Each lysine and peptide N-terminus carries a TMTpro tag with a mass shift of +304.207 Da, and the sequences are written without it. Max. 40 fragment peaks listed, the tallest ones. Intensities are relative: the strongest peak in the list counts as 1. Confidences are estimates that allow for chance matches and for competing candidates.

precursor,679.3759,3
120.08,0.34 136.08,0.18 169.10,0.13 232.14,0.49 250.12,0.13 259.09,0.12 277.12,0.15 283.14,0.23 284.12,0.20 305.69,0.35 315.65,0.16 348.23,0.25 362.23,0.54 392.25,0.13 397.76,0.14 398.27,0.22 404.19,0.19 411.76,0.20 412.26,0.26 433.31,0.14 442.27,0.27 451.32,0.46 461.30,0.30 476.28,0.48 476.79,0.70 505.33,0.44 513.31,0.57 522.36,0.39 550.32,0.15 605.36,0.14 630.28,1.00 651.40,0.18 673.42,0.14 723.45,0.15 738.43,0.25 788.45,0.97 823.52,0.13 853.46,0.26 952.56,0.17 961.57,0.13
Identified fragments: 283.14 int PAN | 284.12 int PAD | 392.25 b1+ | 433.31 y1-H2O+ | 451.32 y1+ | 505.33 b2+ | 522.36 y2+ | 651.40 y3+ | 673.42 b4+ | 738.43 y4+ | 788.45 b5+ | 853.46 y5+
Leading candidate: SIPADPANLDSEAK - almost certain, 99%
PTMs: only the fixed ones; Chemical formula: C76[13C]14H148N18[15N]4O30; Theoretical neutral mass: 2035.1083 Da; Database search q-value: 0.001; Source protein: Acetyl-CoA carboxylase 1 (Acaca, Q5SWU9); Location: 1995-2008; Species: Mus musculus; Cleavage: one end was not made by the enzyme; Stretches of unproven order: P3-A4, P6-L9

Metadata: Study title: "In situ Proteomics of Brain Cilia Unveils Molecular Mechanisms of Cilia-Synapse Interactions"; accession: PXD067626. The material is from Mus musculus. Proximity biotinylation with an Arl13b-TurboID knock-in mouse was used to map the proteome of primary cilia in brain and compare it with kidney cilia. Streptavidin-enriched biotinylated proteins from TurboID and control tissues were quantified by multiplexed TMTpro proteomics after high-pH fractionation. Experimental condition: extract: streptavidin-enriched biotinylated proteins; fraction: fraction 3. Proteolysis: trypsin. Spectra were acquired by HCD fragmentation.